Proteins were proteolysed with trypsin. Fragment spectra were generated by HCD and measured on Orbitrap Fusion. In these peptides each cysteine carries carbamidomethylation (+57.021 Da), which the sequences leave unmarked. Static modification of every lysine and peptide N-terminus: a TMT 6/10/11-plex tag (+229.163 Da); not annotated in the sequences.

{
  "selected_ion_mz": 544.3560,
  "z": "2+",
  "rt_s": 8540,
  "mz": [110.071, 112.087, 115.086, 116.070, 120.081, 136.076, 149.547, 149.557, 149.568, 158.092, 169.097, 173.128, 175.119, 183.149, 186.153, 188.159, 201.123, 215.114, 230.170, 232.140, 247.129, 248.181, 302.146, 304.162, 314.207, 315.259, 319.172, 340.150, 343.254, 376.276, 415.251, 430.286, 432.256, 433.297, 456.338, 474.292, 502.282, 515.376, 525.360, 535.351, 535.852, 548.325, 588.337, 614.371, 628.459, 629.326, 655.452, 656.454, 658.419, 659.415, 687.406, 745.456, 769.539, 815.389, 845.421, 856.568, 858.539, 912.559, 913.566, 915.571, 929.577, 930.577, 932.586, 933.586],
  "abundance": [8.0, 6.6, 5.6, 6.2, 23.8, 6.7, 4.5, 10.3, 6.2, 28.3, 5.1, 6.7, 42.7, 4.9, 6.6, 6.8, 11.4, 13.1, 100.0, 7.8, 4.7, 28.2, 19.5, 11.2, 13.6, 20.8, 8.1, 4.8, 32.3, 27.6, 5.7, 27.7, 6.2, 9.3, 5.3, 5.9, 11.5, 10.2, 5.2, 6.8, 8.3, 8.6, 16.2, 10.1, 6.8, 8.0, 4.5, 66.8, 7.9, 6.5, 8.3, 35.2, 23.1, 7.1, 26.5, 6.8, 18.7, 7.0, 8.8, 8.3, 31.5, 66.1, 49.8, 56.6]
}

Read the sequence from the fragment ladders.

A precursor at m/z 544.3560 with charge 2+ means a neutral mass of 1086.697 Da.

y-ion series, C-terminus onward, starting at 19.018 (water plus a proton):
y1 175.119: +156.101 = R
y2 232.140: +57.021 = G
y3 319.172: +87.032 = S
y4 432.256: +113.084 = L/I
y6 658.419: +226.163 = a mass that would fit L/I + L/I
y7 745.456: +87.037 = S
MH+ minus the last y ion: 342.25 = L/I with the terminal +229.16

With a proton (1.007) as the starting point, the b ladder from the N-terminus reads:
b1 343.254: +342.247 = L/I with the terminal +229.16
b2 430.286: +87.032 = S
b4 656.454: +226.168 = a mass that would fit L/I + L/I
b5 769.539: +113.085 = L/I
b6 856.568: +87.029 = S
Remainder from the last b ion to MH+ minus water: 213.13 = tentatively G + R, or N + V, order unknown

That gives LS(226.168 Da)LSGR; these steps do not settle the rest. Each L may be isoleucine.

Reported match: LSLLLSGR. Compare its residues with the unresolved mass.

- LL: calculated 226.168, observed 226.168
Its calculated mass is 1086.696 Da, and the precursor gives 1086.697.

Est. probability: 0.99
Peak assignments: 112.087 is Imm-R-NH3 | 158.092 is y1-NH3 | 175.119 is y1 | 215.114 is y2-NH3 | 230.170 is intact tag | 232.140 is y2 | 302.146 is y3-NH3 | 314.207 is int. SLL | 315.259 is a1 | 319.172 is y3 | 343.254 is b1 | 430.286 is b2 | 432.256 is y4 | 515.376 is a3 | 525.360 is b3-H2O | 535.351 is p-H2O++ | 535.852 is p-H2O++ M+1 | 628.459 is a4 | 656.454 is b4 | 658.419 is y6 | 745.456 is y7 | 769.539 is b5 | 856.568 is b6